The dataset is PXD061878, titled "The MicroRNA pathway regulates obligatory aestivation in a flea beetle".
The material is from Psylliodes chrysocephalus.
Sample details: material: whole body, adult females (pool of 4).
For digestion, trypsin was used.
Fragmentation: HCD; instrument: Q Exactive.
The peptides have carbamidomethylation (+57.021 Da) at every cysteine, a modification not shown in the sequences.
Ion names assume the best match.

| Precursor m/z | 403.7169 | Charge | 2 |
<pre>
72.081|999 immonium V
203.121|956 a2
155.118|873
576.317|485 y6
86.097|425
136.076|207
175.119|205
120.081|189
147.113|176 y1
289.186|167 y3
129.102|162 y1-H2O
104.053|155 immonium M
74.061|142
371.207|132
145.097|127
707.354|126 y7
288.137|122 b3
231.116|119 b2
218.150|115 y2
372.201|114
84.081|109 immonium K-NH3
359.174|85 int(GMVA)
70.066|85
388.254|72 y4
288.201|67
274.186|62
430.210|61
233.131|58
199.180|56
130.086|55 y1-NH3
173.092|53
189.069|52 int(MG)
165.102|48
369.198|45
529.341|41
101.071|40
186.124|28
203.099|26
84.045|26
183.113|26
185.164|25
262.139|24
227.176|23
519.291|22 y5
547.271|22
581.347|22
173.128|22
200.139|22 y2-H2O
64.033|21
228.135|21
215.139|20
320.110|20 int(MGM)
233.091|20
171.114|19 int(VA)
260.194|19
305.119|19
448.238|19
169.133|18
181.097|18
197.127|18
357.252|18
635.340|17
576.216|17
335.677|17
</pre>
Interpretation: VMGMVAAK (0.99)
Chemical formula: C34H63N9O9S2; Error: +0.3 ppm; Bonds covered: 7 of 7; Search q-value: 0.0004; Source protein: Fatty acid synthase (PSYICH_LOCUS15116, A0A9P0DBQ1); Position in protein: 1504-1511; Taxon: Psylliodes chrysocephalus; Order taken from the database: none